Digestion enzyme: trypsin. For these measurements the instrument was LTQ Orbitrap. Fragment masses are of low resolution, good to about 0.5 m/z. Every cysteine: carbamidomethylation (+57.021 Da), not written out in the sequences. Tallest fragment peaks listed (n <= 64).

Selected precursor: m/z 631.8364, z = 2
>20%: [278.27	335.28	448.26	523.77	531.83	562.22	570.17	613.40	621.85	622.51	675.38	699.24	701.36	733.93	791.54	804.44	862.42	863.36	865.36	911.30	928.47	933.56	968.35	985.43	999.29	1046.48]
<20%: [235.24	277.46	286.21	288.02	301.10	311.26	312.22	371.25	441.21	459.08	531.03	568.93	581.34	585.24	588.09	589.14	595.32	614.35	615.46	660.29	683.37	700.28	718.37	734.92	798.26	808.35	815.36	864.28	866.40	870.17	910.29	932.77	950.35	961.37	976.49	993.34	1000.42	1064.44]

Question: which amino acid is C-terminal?
Arginine (R)

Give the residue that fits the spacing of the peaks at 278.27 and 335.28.
Between the peaks lies a gap of 57.01, matching glycine (G), for which the residue mass is 57.02.

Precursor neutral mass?
Multiplying (m/z − 1.00728) by 2 gives a neutral mass of 1261.658 Da.

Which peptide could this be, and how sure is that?
TDLEELNLGPR(+6)
Confidence: confident, 99%

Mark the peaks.
m/z 622.51: p-18^2
m/z 335.28: y3
m/z 804.44: y7
m/z 928.47: b8
m/z 562.22: y5
m/z 675.38: y6
m/z 701.36: b6
m/z 448.26: y4
m/z 933.56: y8
m/z 523.77: y9^2
m/z 278.27: y2
m/z 985.43: b9
m/z 1046.48: y9
m/z 570.17: b5-18
m/z 588.09: b5
m/z 459.08: b4
m/z 1064.44: b10-18
m/z 581.34: y10^2
m/z 441.21: b4-18
m/z 815.36: b7
m/z 312.22: b3-18
m/z 683.37: b6-18
m/z 798.26: b7-17

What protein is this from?
Arfaptin-1 (Arfip1, G5E8V9), residues 272 to 282 (not unique: other genes encoding it, 1).

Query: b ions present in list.
b4, b5, b6, b7, b8 and b9.

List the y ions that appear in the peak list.
y2, y3, y4, y5, y6, y7, y8, y9 and y10.